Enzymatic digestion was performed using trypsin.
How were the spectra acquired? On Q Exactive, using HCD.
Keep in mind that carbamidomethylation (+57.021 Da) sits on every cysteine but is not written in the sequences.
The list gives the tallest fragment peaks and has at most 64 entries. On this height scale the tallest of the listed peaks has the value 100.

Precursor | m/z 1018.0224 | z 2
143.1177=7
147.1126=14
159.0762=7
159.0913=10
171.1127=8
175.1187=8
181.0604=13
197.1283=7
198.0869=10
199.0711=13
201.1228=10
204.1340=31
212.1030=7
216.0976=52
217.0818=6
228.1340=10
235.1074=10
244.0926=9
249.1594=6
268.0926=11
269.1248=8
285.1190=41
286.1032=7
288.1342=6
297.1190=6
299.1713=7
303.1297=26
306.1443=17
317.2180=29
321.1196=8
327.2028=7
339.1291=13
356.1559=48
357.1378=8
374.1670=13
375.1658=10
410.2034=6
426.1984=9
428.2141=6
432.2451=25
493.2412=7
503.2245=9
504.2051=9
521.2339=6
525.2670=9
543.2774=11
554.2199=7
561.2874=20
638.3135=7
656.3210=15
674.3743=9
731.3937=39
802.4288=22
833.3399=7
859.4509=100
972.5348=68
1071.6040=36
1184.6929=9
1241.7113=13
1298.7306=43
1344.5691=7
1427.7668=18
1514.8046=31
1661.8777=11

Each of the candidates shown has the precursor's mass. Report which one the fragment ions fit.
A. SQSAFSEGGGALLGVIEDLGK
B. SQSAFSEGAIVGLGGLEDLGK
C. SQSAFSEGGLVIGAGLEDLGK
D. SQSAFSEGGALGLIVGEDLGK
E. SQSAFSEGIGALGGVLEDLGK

Candidate C.

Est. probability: 0.99
Fragment assignments: {"143.1177": "int. GL-CO", "147.1126": "y1", "159.0762": "int. SA", "171.1127": "int. GL", "198.0869": "b2-H2O", "199.0711": "b2-NH3", "204.1340": "y2", "216.0976": "b2", "217.0818": "int. SE", "228.1340": "int. GGL", "235.1074": "int. FS", "244.0926": "int. EGG", "285.1190": "b3-H2O", "286.1032": "b3-NH3", "288.1342": "int. SAF-H2O", "299.1713": "int. IGAG", "303.1297": "b3", "306.1443": "int. SAF", "317.2180": "y3", "327.2028": "int. GGLV", "356.1559": "b4-H2O", "357.1378": "b4-NH3", "374.1670": "b4", "432.2451": "y4", "493.2412": "a5", "503.2245": "b5-H2O", "504.2051": "b5-NH3", "521.2339": "b5", "543.2774": "y5-H2O", "561.2874": "y5", "674.3743": "y6", "731.3937": "y7", "802.4288": "y8", "833.3399": "b9-H2O", "859.4509": "y9", "972.5348": "y10", "1071.6040": "y11", "1184.6929": "y12", "1241.7113": "y13", "1298.7306": "y14", "1427.7668": "y15", "1514.8046": "y16", "1661.8777": "y17"}